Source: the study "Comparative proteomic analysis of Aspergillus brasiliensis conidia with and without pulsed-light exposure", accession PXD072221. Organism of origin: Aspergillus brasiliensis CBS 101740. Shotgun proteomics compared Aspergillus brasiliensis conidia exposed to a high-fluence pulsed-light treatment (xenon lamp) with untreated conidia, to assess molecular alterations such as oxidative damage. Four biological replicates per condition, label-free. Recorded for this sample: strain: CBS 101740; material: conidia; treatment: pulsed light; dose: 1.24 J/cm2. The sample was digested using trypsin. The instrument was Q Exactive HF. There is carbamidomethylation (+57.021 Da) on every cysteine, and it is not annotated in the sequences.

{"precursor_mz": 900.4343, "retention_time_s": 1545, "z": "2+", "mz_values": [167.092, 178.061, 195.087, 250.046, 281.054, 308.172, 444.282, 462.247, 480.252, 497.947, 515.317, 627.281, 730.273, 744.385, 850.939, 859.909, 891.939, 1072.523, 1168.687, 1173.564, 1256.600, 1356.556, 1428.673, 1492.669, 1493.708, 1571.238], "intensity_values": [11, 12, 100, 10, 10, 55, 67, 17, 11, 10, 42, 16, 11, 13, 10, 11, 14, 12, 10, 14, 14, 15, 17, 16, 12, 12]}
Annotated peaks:
y4 444.282
y5 515.317
y7 744.385
y11 1072.523
y12 1173.564
y15 1492.669
b2 195.087
b3 308.172
b5 480.252
b6 627.281
y13-CH4SO 1256.600
b5-H2O 462.247
a2 167.092
Best hit: GHLTAM[Oxidation]TGDGVNDAPSLK [0.90]
Modified residues: oxidation on M6; Precursor error: +1.2 ppm; Bond coverage: 8 of 17; Measured neutral mass: 1798.854 Da; Order not fixed by the main ion series: G1-H2, T4-A5, G8-V11, N12-D13, P15-K18